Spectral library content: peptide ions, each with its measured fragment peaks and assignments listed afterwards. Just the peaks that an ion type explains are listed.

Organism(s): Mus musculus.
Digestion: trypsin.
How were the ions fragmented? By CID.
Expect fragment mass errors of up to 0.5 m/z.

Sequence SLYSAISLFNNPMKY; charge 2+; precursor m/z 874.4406
364.04 155 b3
504.31 444 b5-H2O
505.39 155 b5-H2O isotope
522.34 158 b5
538.51 524 y4
617.30 258 b6-H2O
635.24 999 b6
636.36 325 b6 isotope
722.43 142 b7
817.46 671 b8-H2O
913.42 362 y7
1026.42 203 y8
1113.60 300 y9
1210.52 368 b11
1420.65 450 b13-H2O
Confidence: 0.99

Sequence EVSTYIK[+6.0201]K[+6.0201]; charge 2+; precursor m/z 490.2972
201.16 28 a2
287.21 11 y2
376.41 22 y6++
400.27 15 y3
425.83 29 y7++
481.51 999 parent-H2O++
751.44 93 y6
752.42 28 y6 isotope
Confidence: 0.99

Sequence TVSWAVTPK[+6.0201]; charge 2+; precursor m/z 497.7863
173.04 282 a2
201.14 283 b2
250.19 53 y2
288.20 33 b3
351.26 255 y3
352.30 34 y3 isotope
456.31 40 b4-H2O
474.29 21 b4
488.97 184 parent-H2O++
521.28 102 y5
522.21 25 y5 isotope
527.37 23 b5-H2O
626.25 87 b6-H2O
627.10 24 b6-H2O isotope
644.33 87 b6
645.28 24 b6 isotope
707.32 73 y6
708.44 25 y6 isotope
727.29 25 b7-H2O
745.34 34 b7
794.42 999 y7
795.44 373 y7 isotope
Confidence: 0.99

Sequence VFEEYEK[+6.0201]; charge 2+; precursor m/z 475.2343
219.15 457 a2
247.12 290 b2
376.15 26 b3
425.82 23 y6++
574.28 102 y4
575.30 22 y4 isotope
703.32 999 y5
704.29 301 y5 isotope
850.36 181 y6
851.33 90 y6 isotope
Confidence: 0.99